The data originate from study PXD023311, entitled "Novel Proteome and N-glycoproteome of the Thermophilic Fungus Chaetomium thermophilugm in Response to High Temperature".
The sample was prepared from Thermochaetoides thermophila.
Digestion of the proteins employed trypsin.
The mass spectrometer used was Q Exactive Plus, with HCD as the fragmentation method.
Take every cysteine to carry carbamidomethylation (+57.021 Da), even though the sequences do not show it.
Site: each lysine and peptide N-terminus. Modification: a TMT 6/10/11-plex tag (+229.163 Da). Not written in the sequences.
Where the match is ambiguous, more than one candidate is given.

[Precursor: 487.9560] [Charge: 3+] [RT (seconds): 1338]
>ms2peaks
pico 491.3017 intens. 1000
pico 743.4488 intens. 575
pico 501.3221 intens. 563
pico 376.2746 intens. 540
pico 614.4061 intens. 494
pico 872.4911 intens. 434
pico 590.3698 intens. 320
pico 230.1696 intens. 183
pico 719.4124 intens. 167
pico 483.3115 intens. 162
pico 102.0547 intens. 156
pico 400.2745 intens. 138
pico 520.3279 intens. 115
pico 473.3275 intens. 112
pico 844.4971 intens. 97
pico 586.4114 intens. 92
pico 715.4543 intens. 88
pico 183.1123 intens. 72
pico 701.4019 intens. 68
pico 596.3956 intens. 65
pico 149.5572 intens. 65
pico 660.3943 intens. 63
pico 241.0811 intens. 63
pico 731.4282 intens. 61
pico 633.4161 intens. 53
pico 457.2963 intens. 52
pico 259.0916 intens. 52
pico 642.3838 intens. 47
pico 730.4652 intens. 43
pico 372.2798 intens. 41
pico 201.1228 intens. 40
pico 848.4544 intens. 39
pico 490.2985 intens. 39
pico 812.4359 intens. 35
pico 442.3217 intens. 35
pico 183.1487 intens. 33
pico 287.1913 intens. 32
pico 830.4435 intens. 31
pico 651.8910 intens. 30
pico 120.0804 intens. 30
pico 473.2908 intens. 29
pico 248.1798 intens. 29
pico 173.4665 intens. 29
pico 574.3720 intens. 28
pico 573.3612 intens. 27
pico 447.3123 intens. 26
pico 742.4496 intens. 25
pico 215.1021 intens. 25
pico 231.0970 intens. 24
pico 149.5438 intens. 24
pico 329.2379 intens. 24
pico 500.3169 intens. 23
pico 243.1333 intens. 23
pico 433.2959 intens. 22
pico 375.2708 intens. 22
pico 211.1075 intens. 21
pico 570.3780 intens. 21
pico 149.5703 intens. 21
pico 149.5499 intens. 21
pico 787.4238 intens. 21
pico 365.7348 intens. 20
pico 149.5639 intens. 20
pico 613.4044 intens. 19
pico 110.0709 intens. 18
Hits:
#1 GLTLEQ(+0.98)VDK - high, 99%
Formula: C59[13C]8H114N12[15N]2O21
Monoisotopic mass: 1460.8492 Da
Precursor error: -2.1 ppm
Intensity explained: 82%
Backbone bonds with an ion: 8 of 8
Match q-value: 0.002
Protein's organism: Chaetomium thermophilum
Observed mass: 1460.846 Da
Fragment annotation: 491.3017 y2, 743.4488 b5, 501.3221 b3, 376.2746 y1, 614.4061 b4, 872.4911 b6, 590.3698 y3, 230.1696 whole tag, 719.4124 y4, 483.3115 b3-H2O, 102.0547 imm(E), 400.2745 b2, 473.3275 a3, 844.4971 a6, 586.4114 a4, 715.4543 a5, 701.4019 y4-H2O, 596.3956 b4-H2O, 241.0811 internal EQ(+0.98)-H2O, 731.4282 precursor^2+, 259.0916 internal EQ(+0.98), 372.2798 a2, 848.4544 y5, 287.1913 b1, 830.4435 y5-H2O, 473.2908 y2-H2O, 215.1021 internal VD, 231.0970 internal EQ(+0.98)-CO, 243.1333 internal LE